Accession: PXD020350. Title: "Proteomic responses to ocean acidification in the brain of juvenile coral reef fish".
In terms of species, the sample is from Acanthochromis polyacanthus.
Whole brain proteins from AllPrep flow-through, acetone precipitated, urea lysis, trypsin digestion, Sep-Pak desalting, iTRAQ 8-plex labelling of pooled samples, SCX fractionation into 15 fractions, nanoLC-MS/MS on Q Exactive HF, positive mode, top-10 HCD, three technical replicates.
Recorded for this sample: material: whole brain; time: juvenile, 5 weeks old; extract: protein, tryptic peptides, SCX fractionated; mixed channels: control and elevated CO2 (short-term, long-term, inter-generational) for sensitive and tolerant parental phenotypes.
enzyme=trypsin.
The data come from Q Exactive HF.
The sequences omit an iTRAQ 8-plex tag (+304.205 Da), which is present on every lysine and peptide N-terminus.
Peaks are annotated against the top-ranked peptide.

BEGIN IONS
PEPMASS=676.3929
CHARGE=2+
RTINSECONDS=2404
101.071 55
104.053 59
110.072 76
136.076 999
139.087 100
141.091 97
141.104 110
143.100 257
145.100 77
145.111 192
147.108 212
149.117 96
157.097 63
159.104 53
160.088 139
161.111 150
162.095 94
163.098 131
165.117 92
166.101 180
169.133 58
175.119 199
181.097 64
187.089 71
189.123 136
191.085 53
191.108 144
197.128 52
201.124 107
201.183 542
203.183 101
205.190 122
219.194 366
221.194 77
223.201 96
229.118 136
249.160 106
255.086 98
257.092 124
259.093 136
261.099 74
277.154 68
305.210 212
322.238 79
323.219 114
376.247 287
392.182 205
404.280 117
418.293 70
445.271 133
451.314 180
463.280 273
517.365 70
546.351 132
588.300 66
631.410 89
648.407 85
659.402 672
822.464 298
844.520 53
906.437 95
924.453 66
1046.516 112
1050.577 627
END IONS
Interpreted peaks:
m/z 189.123: y2
m/z 376.247: b1
m/z 463.280: b2
m/z 659.402: b4
m/z 822.464: b5
m/z 1050.577: b7
m/z 445.271: b2-18
m/z 631.410: a4
m/z 392.182: internal YLD
m/z 588.300: internal PVYLD
m/z 136.076: imm Y
m/z 305.210: whole tag
Proposed peptides:
1. ASPVYLDILG - almost certain
PTMs: only the fixed ones | Elemental formula: C56[13C]7H102N13[15N]O18 | Calculated mass: 1350.7702 Da | Measured neutral mass: 1350.771 Da | Order not shown by the fragments: P3-V4, L6-D7, L9-G10